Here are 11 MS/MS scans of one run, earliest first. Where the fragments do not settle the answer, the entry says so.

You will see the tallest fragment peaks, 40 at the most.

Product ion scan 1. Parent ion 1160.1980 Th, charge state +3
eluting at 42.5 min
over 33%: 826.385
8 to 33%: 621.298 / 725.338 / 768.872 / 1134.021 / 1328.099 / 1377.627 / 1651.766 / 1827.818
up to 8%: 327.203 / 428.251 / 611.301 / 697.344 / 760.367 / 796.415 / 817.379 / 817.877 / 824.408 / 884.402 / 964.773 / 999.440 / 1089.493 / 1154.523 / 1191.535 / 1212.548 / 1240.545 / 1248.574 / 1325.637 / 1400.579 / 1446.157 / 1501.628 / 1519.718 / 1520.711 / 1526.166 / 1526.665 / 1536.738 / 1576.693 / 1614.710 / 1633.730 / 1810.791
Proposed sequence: NVLTC(+57.02)HVC(+57.02)LDIC(+57.02)NIDPSC(+57.02)SLGSWRPSFRD
Probability: 90%
PTMs: carbamidomethylation on C5, carbamidomethylation on C8, carbamidomethylation on C12 and carbamidomethylation on C18
Elemental formula: C146H228N44O47S4
Precursor mass error: +1.0 ppm
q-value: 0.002
Identified fragments:
- b(3), 327.203
- b(4), 428.251
- y(5), 621.298
- a(6), 697.344
- b(6), 725.338
- y(6)-NH3, 760.367
- a(7), 796.415
- y(14)-H2O++, 817.379
- y(14)-NH3++, 817.877
- b(7), 824.408
- y(14)++, 826.385
- y(19)++, 1134.021
- precursor-NH3+++, 1154.523
- y(20)++, 1191.535
- b(10), 1212.548
- b(11), 1325.637
- y(22)++, 1328.099
- y(23)++, 1377.627
- y(24)++, 1446.157
- y(25)++, 1526.166
- y(25)++ isotope, 1526.665
- y(26)++, 1576.693
- y(14), 1651.766
- b(15)-NH3, 1810.791
- b(15), 1827.818

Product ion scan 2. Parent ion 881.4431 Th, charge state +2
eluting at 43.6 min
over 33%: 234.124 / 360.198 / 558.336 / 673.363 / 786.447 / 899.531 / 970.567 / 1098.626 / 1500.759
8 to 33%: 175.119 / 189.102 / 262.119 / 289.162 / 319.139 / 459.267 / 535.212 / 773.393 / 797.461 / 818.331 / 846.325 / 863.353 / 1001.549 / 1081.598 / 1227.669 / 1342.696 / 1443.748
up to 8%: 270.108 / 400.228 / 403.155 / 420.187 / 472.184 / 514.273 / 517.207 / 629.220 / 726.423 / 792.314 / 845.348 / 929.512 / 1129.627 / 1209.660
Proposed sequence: (+57.02)-GFGTDEQAIIDVVANR
Probability: 55%
Identified fragments:
- y(1), 175.119
- a(2), 234.124
- b(2), 262.119
- y(2), 289.162
- b(3), 319.139
- y(3), 360.198
- b(4), 420.187
- y(4), 459.267
- b(5)-H2O, 517.207
- b(5), 535.212
- y(5), 558.336
- y(6), 673.363
- y(7), 786.447
- b(7), 792.314
- b(8)-H2O, 845.348
- b(8)-NH3, 846.325
- b(8), 863.353
- y(8), 899.531
- y(9), 970.567
- y(10)-NH3, 1081.598
- y(10), 1098.626
- y(11)-H2O, 1209.660
- y(11), 1227.669
- y(12), 1342.696
- y(13), 1443.748
- y(14), 1500.759

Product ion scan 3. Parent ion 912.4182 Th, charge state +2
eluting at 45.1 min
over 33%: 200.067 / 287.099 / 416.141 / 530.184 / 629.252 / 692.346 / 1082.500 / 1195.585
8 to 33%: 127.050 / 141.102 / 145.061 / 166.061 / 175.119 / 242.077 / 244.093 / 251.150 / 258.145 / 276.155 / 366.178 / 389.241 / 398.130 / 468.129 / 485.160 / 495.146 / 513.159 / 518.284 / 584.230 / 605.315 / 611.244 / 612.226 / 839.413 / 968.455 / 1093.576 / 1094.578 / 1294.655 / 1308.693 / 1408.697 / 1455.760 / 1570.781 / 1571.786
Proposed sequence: (+57.02)-DNENVINEFSSELEK
Probability: 50%
Other contenders: D(+57.02)NENVINEFSSELEK (confidence 10%)
Positional isomers that this scan does not fully resolve.
Identified fragments under the best match:
- a(1), 145.061
- NE internal, 244.093
- y(2)-H2O, 258.145
- y(2), 276.155
- b(2), 287.099
- y(3), 389.241
- b(3)-H2O, 398.130
- b(3), 416.141
- b(4)-NH3, 513.159
- y(4), 518.284
- b(4), 530.184
- y(5), 605.315
- b(5)-H2O, 611.244
- b(5)-NH3, 612.226
- b(5), 629.252
- y(6), 692.346
- y(7), 839.413
- y(8), 968.455
- y(9), 1082.500
- y(10), 1195.585
- y(11), 1294.655
- y(12), 1408.697

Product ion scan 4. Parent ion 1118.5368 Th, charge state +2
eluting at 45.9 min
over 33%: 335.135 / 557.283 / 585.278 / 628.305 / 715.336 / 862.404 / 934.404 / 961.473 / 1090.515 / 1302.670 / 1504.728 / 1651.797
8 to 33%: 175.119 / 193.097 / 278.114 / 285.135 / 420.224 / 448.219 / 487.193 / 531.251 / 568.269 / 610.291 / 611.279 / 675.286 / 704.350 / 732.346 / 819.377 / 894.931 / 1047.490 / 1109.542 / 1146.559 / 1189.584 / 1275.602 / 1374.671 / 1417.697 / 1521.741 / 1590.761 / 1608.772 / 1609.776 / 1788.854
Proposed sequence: (+57.02)-YGGLHFSDLVEVFSPPGSDR
Probability: 70%
Identified fragments:
- y(1), 175.119
- a(1), 193.097
- b(2), 278.114
- HF internal, 285.135
- b(3), 335.135
- a(4), 420.224
- b(4), 448.219
- HFSD internal, 487.193
- y(5), 531.251
- a(5), 557.283
- b(5), 585.278
- y(6)-H2O, 610.291
- y(6)-NH3, 611.279
- y(6), 628.305
- a(6), 704.350
- y(7), 715.336
- b(6), 732.346
- b(7), 819.377
- y(8), 862.404
- y(16)++, 894.931
- b(8), 934.404
- y(9), 961.473
- b(9), 1047.490
- y(10), 1090.515
- b(10), 1146.559
- y(11), 1189.584
- b(11), 1275.602
- y(12), 1302.670
- b(12), 1374.671
- y(13), 1417.697
- y(14), 1504.728
- b(13), 1521.741
- b(14)-H2O, 1590.761
- b(14), 1608.772
- b(14) isotope, 1609.776
- y(15), 1651.797
- y(16), 1788.854

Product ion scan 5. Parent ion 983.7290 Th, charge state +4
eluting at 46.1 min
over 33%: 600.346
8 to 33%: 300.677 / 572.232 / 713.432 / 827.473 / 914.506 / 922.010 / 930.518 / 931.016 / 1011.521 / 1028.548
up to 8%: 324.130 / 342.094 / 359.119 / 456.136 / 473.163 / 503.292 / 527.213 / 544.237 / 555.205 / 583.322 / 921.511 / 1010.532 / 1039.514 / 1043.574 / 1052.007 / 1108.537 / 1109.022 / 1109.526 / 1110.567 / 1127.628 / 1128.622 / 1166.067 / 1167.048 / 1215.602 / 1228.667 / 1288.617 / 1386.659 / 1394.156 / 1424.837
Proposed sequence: no reliable match

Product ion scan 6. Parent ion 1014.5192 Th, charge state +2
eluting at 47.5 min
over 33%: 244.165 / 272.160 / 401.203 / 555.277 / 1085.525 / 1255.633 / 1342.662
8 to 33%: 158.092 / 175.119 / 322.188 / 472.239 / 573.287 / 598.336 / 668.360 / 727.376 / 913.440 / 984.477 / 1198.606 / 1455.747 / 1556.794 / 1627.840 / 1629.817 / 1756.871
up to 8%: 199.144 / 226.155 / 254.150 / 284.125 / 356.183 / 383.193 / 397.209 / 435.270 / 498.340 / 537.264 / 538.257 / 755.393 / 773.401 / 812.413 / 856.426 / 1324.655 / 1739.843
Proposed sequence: (+57.02)-TLEATISGLTAGEEYIFR
Probability: 50%
Identified fragments:
- y(1)-NH3, 158.092
- y(1), 175.119
- a(2), 244.165
- b(2)-H2O, 254.150
- b(2), 272.160
- y(2), 322.188
- b(3)-H2O, 383.193
- b(3), 401.203
- y(3), 435.270
- b(4), 472.239
- b(5)-H2O, 555.277
- b(5), 573.287
- y(4), 598.336
- b(6)-H2O, 668.360
- y(5), 727.376
- b(7)-H2O, 755.393
- b(7), 773.401
- b(8)-H2O, 812.413
- y(6), 856.426
- y(7), 913.440
- y(8), 984.477
- y(9), 1085.525
- y(10), 1198.606
- y(11), 1255.633
- y(12)-H2O, 1324.655
- y(12), 1342.662
- y(13), 1455.747
- y(14), 1556.794
- y(15), 1627.840
- y(16)-NH3, 1739.843
- y(16), 1756.871

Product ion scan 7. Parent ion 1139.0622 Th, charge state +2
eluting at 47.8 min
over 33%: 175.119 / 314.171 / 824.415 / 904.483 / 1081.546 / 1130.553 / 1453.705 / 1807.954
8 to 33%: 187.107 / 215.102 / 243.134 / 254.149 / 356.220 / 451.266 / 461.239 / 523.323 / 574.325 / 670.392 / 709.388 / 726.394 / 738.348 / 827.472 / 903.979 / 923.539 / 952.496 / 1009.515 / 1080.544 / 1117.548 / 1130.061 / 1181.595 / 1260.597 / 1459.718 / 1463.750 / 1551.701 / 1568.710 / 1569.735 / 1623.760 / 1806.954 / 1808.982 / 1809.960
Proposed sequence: no peptide assigned

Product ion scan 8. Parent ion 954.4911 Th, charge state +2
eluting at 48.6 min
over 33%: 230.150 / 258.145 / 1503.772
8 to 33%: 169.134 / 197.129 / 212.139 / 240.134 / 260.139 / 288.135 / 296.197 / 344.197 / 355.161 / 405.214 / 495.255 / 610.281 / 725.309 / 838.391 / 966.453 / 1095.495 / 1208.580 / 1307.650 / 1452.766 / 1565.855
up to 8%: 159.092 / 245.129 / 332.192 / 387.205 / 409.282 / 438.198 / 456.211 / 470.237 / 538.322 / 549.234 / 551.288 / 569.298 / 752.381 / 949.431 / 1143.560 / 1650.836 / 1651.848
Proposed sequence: (+57.02)-SLFPVVLEQLDDYNAK
Probability: 65%
Identified fragments:
- PV-CO internal, 169.134
- PV internal, 197.129
- a(2), 230.150
- b(2)-H2O, 240.134
- FP internal, 245.129
- b(2), 258.145
- PVV internal, 296.197
- y(3), 332.192
- FPV internal, 344.197
- b(3)-H2O, 387.205
- b(3), 405.214
- PVVL internal, 409.282
- y(4), 495.255
- PVVLE internal, 538.322
- y(5), 610.281
- y(6), 725.309
- y(13)++, 752.381
- y(7), 838.391
- y(8)-NH3, 949.431
- y(8), 966.453
- y(9), 1095.495
- y(10), 1208.580
- y(11), 1307.650
- y(13), 1503.772
- y(14), 1650.836
- y(14) isotope, 1651.848

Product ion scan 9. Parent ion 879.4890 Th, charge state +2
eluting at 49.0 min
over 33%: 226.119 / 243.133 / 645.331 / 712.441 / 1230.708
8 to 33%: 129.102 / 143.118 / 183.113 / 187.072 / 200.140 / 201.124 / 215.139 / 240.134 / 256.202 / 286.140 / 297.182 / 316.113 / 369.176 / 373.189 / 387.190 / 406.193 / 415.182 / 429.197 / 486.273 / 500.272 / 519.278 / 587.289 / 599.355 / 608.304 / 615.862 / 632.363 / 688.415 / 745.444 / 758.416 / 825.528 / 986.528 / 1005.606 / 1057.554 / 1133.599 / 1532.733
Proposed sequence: IEEGVPQFLILIS(+27.99)SGK
Probability: 45%
Other contenders: IEEGVPQFLILISS(+27.99)GK (confidence 45%)
Positional isomers that this scan does not fully resolve.
Identified fragments under the best match:
- y(1)-H2O, 129.102
- a(2), 215.139
- b(2), 243.133
- EGV internal, 286.140
- EEG internal, 316.113
- PQF internal, 373.189
- y(4), 406.193
- EEGV internal, 415.182
- b(4), 429.197
- PQFL internal, 486.273
- y(5), 519.278
- PQFLI internal, 599.355
- y(11)++, 615.862
- y(6), 632.363
- PQFLIL internal, 712.441
- y(7), 745.444
- y(14)++, 758.416
- y(9), 1005.606
- y(11), 1230.708

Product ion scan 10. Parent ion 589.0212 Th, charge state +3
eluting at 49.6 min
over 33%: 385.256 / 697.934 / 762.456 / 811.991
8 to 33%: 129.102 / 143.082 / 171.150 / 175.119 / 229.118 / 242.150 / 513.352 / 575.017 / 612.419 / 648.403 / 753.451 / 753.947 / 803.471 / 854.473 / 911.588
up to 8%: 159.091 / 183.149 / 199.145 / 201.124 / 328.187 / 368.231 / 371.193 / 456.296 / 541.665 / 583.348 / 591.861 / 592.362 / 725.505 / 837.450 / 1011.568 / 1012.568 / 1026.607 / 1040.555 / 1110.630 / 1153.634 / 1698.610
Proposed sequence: (+43.01)-VVEVIRDWLVKPIR
Probability: 85%
PTMs: carbamylation on the N-terminus
Elemental formula: C82H137N23O20
Precursor mass error: +0.4 ppm
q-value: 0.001
Identified fragments:
- b(1), 143.082
- immonium W, 159.091
- y(1), 175.119
- VE-CO internal, 201.124
- VE internal, 229.118
- b(2), 242.150
- VEV internal, 328.187
- y(3)-NH3, 368.231
- b(3), 371.193
- y(3), 385.256
- y(7)++, 456.296
- y(4), 513.352
- y(13)+++, 541.665
- b(5), 583.348
- y(9)++, 591.861
- y(9)++ isotope, 592.362
- y(5), 612.419
- y(10)++, 648.403
- y(11)++, 697.934
- y(6), 725.505
- y(12)-H2O++, 753.451
- y(12)-NH3++, 753.947
- y(12)++, 762.456
- y(13)-NH3++, 803.471
- y(13)++, 811.991
- b(7)-NH3, 837.450
- b(7), 854.473
- y(7), 911.588
- y(8), 1026.607
- b(8), 1040.555
- b(9), 1153.634

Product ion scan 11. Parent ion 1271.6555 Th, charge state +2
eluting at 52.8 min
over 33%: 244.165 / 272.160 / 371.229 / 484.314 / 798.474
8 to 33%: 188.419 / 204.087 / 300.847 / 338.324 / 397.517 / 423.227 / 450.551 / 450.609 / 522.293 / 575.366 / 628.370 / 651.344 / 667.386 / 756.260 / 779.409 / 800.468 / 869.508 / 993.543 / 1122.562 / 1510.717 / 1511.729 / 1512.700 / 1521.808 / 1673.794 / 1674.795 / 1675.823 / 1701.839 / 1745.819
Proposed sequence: (+57.02)-TLVLSNLAYSATEETLQEVFEK
Probability: 75%
Identified fragments:
- a(2), 244.165
- b(2), 272.160
- b(3), 371.229
- y(3), 423.227
- b(4), 484.314
- y(4), 522.293
- y(5), 651.344
- b(6)-H2O, 667.386
- b(7), 798.474
- b(8), 869.508
- y(8), 993.543
- y(9), 1122.562
- y(13), 1510.717
- y(13) isotope, 1511.729
- y(14), 1673.794
- y(14) isotope, 1674.795

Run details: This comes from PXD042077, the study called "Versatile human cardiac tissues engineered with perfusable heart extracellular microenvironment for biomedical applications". Sample organism: Sus scrofa domesticus. Porcine hearts decellularized and processed to ECM hydrogel; bottom-up proteomics digestion; LC-MS/MS on Q Exactive HF. Conditions of this sample: material: decellularized heart extracellular matrix hydrogel. For digestion, trypsin was used. The measurements used Q Exactive HF as the mass spectrometer and HCD for fragmentation.